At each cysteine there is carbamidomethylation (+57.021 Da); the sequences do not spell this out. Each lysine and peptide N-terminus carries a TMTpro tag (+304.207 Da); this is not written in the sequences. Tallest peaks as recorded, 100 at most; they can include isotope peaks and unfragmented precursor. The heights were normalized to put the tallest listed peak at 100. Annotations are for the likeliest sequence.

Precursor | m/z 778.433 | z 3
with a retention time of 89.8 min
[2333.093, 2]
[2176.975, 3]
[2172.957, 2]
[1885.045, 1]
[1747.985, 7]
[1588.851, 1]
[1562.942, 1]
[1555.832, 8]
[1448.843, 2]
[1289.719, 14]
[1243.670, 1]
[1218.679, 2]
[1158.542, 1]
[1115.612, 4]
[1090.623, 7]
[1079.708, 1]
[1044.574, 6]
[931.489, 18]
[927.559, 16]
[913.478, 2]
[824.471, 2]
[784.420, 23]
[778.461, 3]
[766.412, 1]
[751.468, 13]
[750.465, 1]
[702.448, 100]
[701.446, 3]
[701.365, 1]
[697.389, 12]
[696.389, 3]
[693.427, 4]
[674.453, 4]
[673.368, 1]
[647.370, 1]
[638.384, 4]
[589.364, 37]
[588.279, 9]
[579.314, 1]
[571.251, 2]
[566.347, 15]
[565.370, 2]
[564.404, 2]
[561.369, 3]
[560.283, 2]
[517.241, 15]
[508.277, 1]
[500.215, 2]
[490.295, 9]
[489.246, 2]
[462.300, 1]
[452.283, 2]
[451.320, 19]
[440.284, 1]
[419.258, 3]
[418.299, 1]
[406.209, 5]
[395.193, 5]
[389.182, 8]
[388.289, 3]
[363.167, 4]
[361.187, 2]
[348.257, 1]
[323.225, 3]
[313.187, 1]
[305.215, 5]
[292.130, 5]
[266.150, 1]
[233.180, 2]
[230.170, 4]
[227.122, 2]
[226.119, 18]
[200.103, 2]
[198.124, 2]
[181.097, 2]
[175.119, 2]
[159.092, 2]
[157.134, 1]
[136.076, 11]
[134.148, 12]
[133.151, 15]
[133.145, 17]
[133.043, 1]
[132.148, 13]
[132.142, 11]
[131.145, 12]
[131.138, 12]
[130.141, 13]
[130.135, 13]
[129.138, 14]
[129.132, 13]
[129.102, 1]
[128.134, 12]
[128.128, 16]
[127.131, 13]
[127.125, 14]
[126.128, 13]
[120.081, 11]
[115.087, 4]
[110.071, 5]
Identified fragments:
451.320: y1 +K
566.347: y2 +D
697.389: y3 +M
784.420: y4 +S
931.489: y5 +F
1044.574: y6 +L
1115.612: y7 +A
1243.670: y8 +Q
419.258: b1 +N
490.295: b2 +A
589.364: b3 +V
702.448: b4 +I
927.559: b6 +PQ
1090.623: b7 +Y
1218.679: b8 +Q
1289.719: b9 +A
766.412: y4-H2O
913.478: y5-H2O
462.300: a2
561.369: a3
674.453: a4
198.124: int(PQ-CO)
200.103: int(QA)
226.119: int(PQ)
292.130: int(QY)
313.187: int(QAL)
363.167: int(YQA)
389.182: int(PQY)
517.241: int(PQYQ)
588.279: int(PQYQA)
701.365: int(PQYQAL)
120.081: imm(F)
136.076: imm(Y)
305.215: intact tag
126.128: tag reporter
127.125: tag reporter
127.131: tag reporter
128.128: tag reporter
128.134: tag reporter
129.132: tag reporter
129.138: tag reporter
130.135: tag reporter
130.141: tag reporter
131.138: tag reporter
131.145: tag reporter
132.142: tag reporter
132.148: tag reporter
133.145: tag reporter
133.151: tag reporter
134.148: tag reporter
227.122: int(PQ) 13C
Best hit: NAVIPQYQALFSMDK
Match confidence: confident, 99%
Modified residues: only the fixed ones
Calculated mass: 2332.2746 Da
Backbone bonds with an ion: 13 of 14
Source protein: ATP-dependent clpX-like chaperone, mitochondrial (Clpx, Q5U2U0)
Measured neutral mass: 2332.277 Da
Order not shown by the fragments: P5-Q6

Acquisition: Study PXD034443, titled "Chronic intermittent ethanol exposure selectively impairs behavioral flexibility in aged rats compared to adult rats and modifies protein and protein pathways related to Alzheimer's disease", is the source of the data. The biological material was derived from Rattus norvegicus. Sample details: material: hippocampus; time: young adult (8 weeks old at start); tmt mix: ethanol gavage and water gavage rats; fraction: 14. Protein cleavage by trypsin. Tandem mass spectra were obtained on Q Exactive HF.